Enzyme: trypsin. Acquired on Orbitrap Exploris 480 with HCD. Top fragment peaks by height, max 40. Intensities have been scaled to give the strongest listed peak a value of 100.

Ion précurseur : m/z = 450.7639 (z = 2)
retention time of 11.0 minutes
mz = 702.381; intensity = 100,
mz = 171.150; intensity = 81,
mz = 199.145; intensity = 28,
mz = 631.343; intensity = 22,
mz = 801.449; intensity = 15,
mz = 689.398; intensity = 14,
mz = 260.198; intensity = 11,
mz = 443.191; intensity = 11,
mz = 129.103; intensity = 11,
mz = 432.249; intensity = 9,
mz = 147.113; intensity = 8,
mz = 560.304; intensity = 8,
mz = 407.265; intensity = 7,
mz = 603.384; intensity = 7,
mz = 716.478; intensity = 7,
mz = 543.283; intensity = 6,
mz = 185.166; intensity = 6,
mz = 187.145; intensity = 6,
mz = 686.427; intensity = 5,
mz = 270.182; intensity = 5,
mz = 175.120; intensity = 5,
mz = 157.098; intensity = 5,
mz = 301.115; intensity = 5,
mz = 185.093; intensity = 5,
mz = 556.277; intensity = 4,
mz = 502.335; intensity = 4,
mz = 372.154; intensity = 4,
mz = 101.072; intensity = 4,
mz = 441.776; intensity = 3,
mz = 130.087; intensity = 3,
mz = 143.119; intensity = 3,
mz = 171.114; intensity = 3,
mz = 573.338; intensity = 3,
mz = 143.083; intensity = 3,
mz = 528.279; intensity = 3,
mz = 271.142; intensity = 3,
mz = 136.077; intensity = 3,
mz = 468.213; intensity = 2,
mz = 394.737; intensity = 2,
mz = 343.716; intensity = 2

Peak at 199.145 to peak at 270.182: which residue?
Subtraction gives 71.037, which matches the residue mass of alanine (A) (71.037).

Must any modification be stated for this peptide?
None.

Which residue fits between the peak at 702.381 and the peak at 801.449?
The interval measures 99.068 and matches valine (V), residue mass 99.068.

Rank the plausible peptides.
VVAAQGDIK
Probability: 0.99

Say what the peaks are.
702.381,y7+
171.150,a2+
199.145,b2+
631.343,y6+
801.449,y8+
260.198,y2+
129.103,y1-H2O+
432.249,y4+
147.113,y1+
560.304,y5+
543.283,y5-NH3+
270.182,b3+
301.115,int. QGD
372.154,int. AQGD
101.072,imm(Q)
130.087,y1-NH3+
143.119,int. VA-CO
171.114,int. VA
143.083,int. AA
271.142,int. AAQ

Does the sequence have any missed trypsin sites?
No site was missed.

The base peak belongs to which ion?
Assignment for m/z 702.381: y7+, i.e. the last 7 residues (AAQGDIK), charge 1+.

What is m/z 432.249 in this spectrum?
m/z 432.249 is labelled y4+, which refers to the last 4 residues (GDIK), charge 1+.

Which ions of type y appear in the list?
y1, y2, y4, y5, y6, y7 and y8.